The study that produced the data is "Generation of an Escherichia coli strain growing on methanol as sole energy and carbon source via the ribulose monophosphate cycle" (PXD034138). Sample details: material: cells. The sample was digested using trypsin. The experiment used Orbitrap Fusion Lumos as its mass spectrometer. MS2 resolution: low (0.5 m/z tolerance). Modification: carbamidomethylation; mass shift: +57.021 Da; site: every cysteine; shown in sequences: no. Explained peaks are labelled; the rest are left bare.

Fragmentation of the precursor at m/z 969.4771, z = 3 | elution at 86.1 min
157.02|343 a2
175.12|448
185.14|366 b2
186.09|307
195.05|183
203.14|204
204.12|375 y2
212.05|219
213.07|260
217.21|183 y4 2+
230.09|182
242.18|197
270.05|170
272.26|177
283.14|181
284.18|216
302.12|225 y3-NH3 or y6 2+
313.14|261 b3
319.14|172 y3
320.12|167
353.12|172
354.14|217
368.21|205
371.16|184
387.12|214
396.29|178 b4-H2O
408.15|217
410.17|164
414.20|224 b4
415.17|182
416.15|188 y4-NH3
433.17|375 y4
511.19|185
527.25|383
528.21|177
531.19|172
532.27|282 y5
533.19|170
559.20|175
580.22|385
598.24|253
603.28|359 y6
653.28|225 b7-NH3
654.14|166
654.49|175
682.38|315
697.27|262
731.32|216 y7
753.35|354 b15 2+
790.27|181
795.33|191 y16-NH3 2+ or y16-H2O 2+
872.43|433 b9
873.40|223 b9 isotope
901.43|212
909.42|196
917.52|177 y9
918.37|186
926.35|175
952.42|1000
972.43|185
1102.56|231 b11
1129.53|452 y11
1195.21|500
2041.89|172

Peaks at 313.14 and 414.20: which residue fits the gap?
The residue matching the gap of 101.06 is threonine (T), residue mass 101.05.

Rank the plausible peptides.
ALQTAGKSDVMVVGFDGTPDGEKAVNDGK
Confidence in the match: almost certain